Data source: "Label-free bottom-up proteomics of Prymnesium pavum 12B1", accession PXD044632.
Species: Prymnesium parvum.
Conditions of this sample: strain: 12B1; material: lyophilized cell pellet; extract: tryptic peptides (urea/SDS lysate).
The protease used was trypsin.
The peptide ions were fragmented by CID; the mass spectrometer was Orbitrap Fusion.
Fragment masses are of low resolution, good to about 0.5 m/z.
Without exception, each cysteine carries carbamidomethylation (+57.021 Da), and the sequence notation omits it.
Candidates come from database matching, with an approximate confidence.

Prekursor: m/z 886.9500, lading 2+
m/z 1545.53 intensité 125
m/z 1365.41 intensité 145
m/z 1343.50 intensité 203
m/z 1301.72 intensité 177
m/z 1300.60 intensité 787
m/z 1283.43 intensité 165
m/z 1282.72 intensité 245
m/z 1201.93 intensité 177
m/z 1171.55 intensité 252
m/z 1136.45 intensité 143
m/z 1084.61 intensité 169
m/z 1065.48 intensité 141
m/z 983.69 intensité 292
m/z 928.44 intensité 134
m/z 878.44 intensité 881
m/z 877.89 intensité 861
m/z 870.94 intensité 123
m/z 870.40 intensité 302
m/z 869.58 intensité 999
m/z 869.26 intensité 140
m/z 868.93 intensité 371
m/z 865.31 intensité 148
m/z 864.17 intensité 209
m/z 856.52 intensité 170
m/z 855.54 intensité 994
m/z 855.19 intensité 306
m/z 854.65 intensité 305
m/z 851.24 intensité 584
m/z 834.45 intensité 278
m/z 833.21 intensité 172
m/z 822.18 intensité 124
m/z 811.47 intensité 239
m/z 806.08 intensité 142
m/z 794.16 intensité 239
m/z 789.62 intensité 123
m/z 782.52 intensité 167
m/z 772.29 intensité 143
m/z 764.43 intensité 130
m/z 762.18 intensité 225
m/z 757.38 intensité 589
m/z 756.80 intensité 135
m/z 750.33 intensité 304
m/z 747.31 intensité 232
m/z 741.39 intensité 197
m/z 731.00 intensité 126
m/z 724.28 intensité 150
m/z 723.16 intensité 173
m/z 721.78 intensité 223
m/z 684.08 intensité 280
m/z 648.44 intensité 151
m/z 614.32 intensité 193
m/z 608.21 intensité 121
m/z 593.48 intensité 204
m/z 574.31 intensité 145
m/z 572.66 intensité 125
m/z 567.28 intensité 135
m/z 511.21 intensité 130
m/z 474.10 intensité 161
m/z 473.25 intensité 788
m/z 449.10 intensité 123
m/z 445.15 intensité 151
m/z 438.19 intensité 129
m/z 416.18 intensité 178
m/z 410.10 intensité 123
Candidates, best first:
  NITTTASTQPADVPQTK: firm
PTMs: none; Chemical formula: C74H125N21O29; Monoisotopic mass: 1771.8952 Da; Matched intensity: 35%; Backbone bonds with an ion: 8 of 16; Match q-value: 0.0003; From protein: ubiquitinyl hydrolase 1 (AB1Y20_001232, A0AB34KB11); Position in protein: 3930-3946; Species: Prymnesium parvum; Neutral mass: 1771.885 Da; Order not shown by the fragments: N1-I2, T5-A6, P10-V13, P14-K17
Assigned peaks:
473.25,y4
474.10,y4 13C
574.31,a6
723.16,y14^2
741.39,y7-NH3
772.29,b8-H2O
855.54,y8
856.52,y8 13C
877.89,parent-H2O^2
983.69,y9
1084.61,y10
1171.55,y11
1282.72,b13-H2O
1300.60,b13
1301.72,b13 13C
1343.50,y13
1545.53,y15